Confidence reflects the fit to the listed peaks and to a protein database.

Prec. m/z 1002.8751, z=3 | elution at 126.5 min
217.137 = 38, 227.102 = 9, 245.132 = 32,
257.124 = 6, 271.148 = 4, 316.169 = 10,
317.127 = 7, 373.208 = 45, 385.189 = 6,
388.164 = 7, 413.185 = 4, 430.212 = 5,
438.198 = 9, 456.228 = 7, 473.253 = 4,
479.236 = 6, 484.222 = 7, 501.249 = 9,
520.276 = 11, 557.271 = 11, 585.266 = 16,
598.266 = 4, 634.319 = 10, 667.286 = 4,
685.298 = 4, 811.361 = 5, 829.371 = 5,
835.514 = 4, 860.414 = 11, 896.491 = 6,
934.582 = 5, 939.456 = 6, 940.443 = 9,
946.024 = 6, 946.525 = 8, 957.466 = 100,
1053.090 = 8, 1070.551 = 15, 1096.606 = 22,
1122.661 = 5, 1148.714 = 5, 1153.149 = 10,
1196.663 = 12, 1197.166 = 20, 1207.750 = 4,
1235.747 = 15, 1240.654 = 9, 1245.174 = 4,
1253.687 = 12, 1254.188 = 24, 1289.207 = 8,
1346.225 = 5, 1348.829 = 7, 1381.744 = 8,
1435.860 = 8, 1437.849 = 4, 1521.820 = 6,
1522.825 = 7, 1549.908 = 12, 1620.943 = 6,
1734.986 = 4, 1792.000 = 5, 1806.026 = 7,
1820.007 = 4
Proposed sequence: LMANANSLSTLVNRPALGILPPENFPEK [99%]
Chemical formula: C134H220N36O40S; Calculated monoisotopic mass: 3005.6008 Da; Intensity explained: 80%; Organism: Dicentrarchus labrax; Measured neutral mass: 3005.603 Da; Order taken from the database: L1-M2, T10-L11, N13-R14, P15-L17, G18-I19, P22-E23, P26-K28
Assignments: 217.137 a2; 227.102 int PE; 245.132 b2; 257.124 int ANA; 316.169 b3; 317.127 int MAN; 373.208 y3; 388.164 int MANA; 413.185 b4-17; 430.212 b4; 438.198 int PPEN; 473.253 a5; 479.236 y8(2+); 484.222 b5-17; 501.249 b5; 520.276 y4; 585.266 int PPENF; 598.266 b6-17; 634.319 y5; 685.298 b7-17; 860.414 y7; 896.491 y16(2+); 939.456 y8-18; 940.443 y8-17; 946.024 y17(2+); 946.525 y17(2+) iso1; 957.466 y8; 1053.090 y19(2+); 1070.551 y9; 1096.606 y20(2+); 1153.149 y21(2+); 1196.663 y22(2+); 1197.166 y22(2+) iso1; 1240.654 y11; 1245.174 y23-17(2+); 1253.687 y23(2+); 1254.188 y23(2+) iso1; 1289.207 y24(2+); 1346.225 y25(2+); 1381.744 y26(2+); 1521.820 y14; 1522.825 y14 iso1

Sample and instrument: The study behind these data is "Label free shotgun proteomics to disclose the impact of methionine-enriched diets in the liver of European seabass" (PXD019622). Taxon: Dicentrarchus labrax. Experimental condition: material: liver; time: 85 days of feeding. Enzyme: trypsin. These spectra were measured on Q Exactive.